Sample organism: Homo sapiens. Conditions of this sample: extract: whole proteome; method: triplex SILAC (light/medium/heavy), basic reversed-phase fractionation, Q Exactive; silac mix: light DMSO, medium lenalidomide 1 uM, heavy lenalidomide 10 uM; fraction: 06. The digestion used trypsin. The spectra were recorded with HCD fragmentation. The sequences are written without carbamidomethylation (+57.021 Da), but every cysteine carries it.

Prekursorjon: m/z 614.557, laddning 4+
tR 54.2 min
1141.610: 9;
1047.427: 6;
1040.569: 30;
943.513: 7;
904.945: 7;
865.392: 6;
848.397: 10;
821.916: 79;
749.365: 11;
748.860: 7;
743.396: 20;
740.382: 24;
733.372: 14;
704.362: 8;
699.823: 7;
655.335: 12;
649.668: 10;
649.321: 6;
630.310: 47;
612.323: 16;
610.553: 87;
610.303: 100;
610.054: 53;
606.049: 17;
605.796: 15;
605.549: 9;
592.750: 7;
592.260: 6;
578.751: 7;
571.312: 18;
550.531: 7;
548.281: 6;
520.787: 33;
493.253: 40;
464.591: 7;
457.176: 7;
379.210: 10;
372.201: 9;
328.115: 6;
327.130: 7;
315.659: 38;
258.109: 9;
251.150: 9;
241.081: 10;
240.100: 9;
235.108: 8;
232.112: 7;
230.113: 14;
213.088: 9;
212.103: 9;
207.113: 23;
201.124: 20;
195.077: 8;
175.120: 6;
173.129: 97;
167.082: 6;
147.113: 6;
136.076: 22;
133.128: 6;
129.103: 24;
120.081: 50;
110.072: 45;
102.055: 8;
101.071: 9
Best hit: QESFEAEKDHITPSLLHNGFR - near certain
Mods: none
Chemical formula: C108H163N31O35
Theoretical neutral mass: 2454.1928 Da
Measured neutral mass: 2454.199 Da
Assignments:
1141.610: 9 "y10";
1047.427: 6 "b9-NH3";
1040.569: 30 "y9";
943.513: 7 "y8";
904.945: 7 "b16-NH3++";
865.392: 6 "none";
848.397: 10 "b15-NH3++";
821.916: 79 "none";
749.365: 11 "none";
748.860: 7 "none";
743.396: 20 "y6";
740.382: 24 "none";
733.372: 14 "y19+++";
704.362: 8 "y18+++";
699.823: 7 "none";
655.335: 12 "y17+++";
649.668: 10 "none";
649.321: 6 "none";
630.310: 47 "y5";
612.323: 16 "y16+++";
610.553: 87 "precursor-NH3++++ 13C";
610.303: 100 "precursor-NH3++++";
610.054: 53 "precursor-H2O++++";
606.049: 17 "none";
605.796: 15 "none";
605.549: 9 "none";
592.750: 7 "b10-NH3++";
592.260: 6 "b10-H2O++";
578.751: 7 "none";
571.312: 18 "y10++";
550.531: 7 "none";
548.281: 6 "none";
520.787: 33 "y9++";
493.253: 40 "y4";
464.591: 7 "y12+++";
457.176: 7 "none";
379.210: 10 "y3";
372.201: 9 "y6++";
328.115: 6 "b3-NH3";
327.130: 7 "b3-H2O";
315.659: 38 "y5++";
258.109: 9 "b2";
251.150: 9 "internal HI";
241.081: 10 "b2-NH3";
240.100: 9 "b2-H2O";
235.108: 8 "internal SF";
232.112: 7 "none";
230.113: 14 "a2";
213.088: 9 "none";
212.103: 9 "none";
207.113: 23 "internal SF-CO";
201.124: 20 "internal SL";
195.077: 8 "none";
175.120: 6 "y1";
173.129: 97 "internal SL-CO";
167.082: 6 "none";
147.113: 6 "none";
136.076: 22 "none";
133.128: 6 "none";
129.103: 24 "none";
120.081: 50 "imm(F)";
110.072: 45 "imm(H)";
102.055: 8 "imm(E)";
101.071: 9 "a1"